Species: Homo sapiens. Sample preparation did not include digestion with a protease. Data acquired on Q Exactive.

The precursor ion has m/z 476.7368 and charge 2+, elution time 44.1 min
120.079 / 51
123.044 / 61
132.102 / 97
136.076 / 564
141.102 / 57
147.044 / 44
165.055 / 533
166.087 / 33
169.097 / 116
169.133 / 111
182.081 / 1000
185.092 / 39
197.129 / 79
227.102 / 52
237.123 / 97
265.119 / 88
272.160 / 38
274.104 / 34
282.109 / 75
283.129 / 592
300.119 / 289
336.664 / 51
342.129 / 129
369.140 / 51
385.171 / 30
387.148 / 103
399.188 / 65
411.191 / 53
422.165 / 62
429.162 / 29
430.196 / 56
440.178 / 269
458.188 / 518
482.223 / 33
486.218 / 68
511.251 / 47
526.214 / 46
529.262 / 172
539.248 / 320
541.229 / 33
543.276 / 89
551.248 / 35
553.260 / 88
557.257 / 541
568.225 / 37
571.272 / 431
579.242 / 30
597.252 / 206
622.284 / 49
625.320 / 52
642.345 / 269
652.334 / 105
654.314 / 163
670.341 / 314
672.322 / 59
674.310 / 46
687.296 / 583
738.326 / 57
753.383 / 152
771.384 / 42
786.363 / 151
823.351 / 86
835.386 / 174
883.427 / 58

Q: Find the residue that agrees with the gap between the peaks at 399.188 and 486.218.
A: Delta = 87.030; match: serine (S) (residue mass 87.032).

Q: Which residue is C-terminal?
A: Tyrosine, written Y.

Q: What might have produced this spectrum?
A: VPSDSAITY
Confidence in the match: very high, 99%
Could also be: none in contention

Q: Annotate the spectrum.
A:
182.081  y1
283.129  y2
197.129  b2
399.188  b4
486.218  b5
557.257  b6
670.341  b7
771.384  b8
265.119  y2-H2O
738.326  y7-H2O
835.386  y8-H2O
539.248  b6-H2O
652.334  b7-H2O
753.383  b8-H2O
169.133  a2
529.262  a6
642.345  a7
185.092  int. PS
272.160  int. SAI
274.104  int. DSA
282.109  int. PSD-H2O
300.119  int. PSD
387.148  int. PSDS
458.188  int. PSDSA
571.272  int. PSDSAI
136.076  Y immonium

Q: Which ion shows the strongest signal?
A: Assignment for m/z 182.081: y1, i.e. the last residue (Y), charge 1+.

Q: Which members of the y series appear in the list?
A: y1 and y2.